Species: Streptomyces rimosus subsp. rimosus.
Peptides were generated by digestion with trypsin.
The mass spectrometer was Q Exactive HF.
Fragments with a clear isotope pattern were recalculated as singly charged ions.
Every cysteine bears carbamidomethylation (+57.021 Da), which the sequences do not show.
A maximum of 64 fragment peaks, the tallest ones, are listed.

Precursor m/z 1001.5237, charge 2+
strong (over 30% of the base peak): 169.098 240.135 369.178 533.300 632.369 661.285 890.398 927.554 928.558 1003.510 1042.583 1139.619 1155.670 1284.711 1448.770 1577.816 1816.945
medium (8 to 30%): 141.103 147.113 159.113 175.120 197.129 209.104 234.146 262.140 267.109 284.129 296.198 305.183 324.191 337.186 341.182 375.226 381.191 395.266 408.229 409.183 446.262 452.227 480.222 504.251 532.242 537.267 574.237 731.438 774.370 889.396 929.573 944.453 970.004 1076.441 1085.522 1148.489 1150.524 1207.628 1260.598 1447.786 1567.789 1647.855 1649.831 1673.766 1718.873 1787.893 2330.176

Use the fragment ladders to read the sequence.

Precursor record: m/z 1001.5237 | charge 2+ | neutral mass 2001.033 Da.

y ladder, starting at 19.018 for water plus a proton, read from the C-terminus:
y1 147.113: +128.095 = K
y2 262.140: +115.027 = D
y3 375.226: +113.086 = L/I
y4 446.262: +71.036 = A
y5 533.300: +87.038 = S
y6 632.369: +99.069 = V
y7 731.438: +99.069 = V
y9 927.554: +196.116 = tentatively P + V, order unknown
y10 1042.583: +115.029 = D
y11 1155.670: +113.087 = L/I
y12 1284.711: +129.041 = E
y13 1447.786: +163.075 = Y
y15 1647.855: +200.069 = tentatively A + E, order unknown
y16 1718.873: +71.018 = A
MH+ exceeds the last y ion by 283.17, corresponding to an unassigned stretch

These singly charged ions give only part of the sequence: (283.17 Da)A(200.069 Da)YELD(196.116 Da)VVSALDK. L = Leu or Ile.

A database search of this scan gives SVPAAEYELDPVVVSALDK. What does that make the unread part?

283.17 = SVP (calculated 283.153)
200.069 = AE (calculated 200.080)
196.116 = PV (calculated 196.121)
The peptide's calculated mass is 2001.031 Da.

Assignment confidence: firm
Ion assignments: y1+ = 147.113 | a2+ = 159.113 | b2-H2O+ = 169.098 | int. PAA = 240.135 | y2+ = 262.140 | int. PVV = 296.198 | b4-H2O+ = 337.186 | int. PAAE = 369.178 | y3+ = 375.226 | int. PVVV = 395.266 | b5-H2O+ = 408.229 | y4+ = 446.262 | int. PAAEY = 532.242 | y5+ = 533.300 | b6-H2O+ = 537.267 | y6+ = 632.369 | int. PAAEYE = 661.285 | y7+ = 731.438 | y9+ = 927.554 | y9+ M+1 = 928.558 | y10+ = 1042.583 | y11+ = 1155.670 | y12+ = 1284.711 | y13+ = 1447.786 | y15+ = 1647.855 | y16+ = 1718.873